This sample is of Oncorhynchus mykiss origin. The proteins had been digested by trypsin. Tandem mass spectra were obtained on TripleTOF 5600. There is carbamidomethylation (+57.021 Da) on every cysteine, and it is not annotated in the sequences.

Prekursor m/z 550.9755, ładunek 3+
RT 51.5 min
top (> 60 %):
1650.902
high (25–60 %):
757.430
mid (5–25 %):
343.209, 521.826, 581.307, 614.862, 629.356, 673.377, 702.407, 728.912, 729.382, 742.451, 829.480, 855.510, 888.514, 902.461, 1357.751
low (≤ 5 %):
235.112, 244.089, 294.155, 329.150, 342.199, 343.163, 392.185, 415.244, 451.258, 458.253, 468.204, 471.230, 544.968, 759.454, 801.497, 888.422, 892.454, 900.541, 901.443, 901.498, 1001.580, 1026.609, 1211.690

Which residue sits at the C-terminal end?
Arginine, written R.

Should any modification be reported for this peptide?
Modifications to report: none.

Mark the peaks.
* 343.209 = y3
* 759.454 = y6
* 521.826 = y9²⁺
* 614.862 = y11²⁺
* 1357.751 = y12
* 728.912 = y13²⁺
* 757.430 = y14²⁺
* 294.155 = b3
* 892.454 = b9
* 629.356 = y5-NH3
* 855.510 = y7-NH3
* 1211.690 = y11-NH3
* 544.968 = p-H2O³⁺
* 1650.902 = p
* 244.089 = int GEG

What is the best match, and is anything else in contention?
HGVEGEGIILFRPAR 99%

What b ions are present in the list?
b3 and b9.

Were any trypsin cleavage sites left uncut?
None.